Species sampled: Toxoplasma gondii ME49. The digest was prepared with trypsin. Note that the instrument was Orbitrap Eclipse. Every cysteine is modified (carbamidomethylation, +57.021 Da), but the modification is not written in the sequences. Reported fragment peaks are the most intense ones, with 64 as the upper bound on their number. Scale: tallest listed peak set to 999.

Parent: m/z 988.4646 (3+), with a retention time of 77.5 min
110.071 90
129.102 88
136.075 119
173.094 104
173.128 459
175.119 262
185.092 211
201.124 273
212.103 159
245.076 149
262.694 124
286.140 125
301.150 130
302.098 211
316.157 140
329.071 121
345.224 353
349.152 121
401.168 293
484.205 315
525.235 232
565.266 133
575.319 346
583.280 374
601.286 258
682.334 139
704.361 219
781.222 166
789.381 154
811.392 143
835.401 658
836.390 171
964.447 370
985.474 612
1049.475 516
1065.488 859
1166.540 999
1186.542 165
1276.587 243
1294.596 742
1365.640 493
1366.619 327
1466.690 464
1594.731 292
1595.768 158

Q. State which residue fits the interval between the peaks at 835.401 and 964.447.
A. The peaks are 129.046 apart, matching glutamate (E) with residue mass 129.043.

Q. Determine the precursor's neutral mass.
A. In daltons, 2962.372, from (m/z − 1.00728) × 3.

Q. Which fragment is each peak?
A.
- 175.119: y1 +R
- 345.224: y3 +GL
- 575.319: y5 +TE
- 704.361: y6 +E
- 835.401: y7 +M
- 964.447: y8 +E
- 1065.488: y9 +T
- 1166.540: y10 +T
- 1294.596: y11 +Q
- 1365.640: y12 +A
- 1466.690: y13 +T
- 1594.731: y14 +Q
- 201.124: b2 +TV
- 601.286: b6
- 1276.587: y11-H2O
- 484.205: b5-H2O
- 583.280: b6-H2O
- 682.334: b7-H2O
- 811.392: b8-H2O
- 173.128: a2
- 173.094: internal-TA
- 185.092: internal-PS
- 212.103: internal-NP
- 245.076: internal-DE
- 286.140: internal-EGV
- 301.150: internal-QTA
- 302.098: internal-DEG
- 401.168: internal-VDEG

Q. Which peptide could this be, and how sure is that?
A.
1) TVDEGVVEENPSLQTAQTTEMETEGLR | secure, 99%

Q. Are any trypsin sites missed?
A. It has none.

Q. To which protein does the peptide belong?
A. Uncharacterized protein (TGME49_259630, S8GC95), residues 10 to 36.

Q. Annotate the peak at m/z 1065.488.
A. You are looking at y9 at m/z 1065.488, which corresponds to the last 9 residues (TEMETEGLR), charge 1+.

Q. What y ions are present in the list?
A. y1, y3, y5, y6, y7, y8, y9, y10, y11, y12, y13 and y14.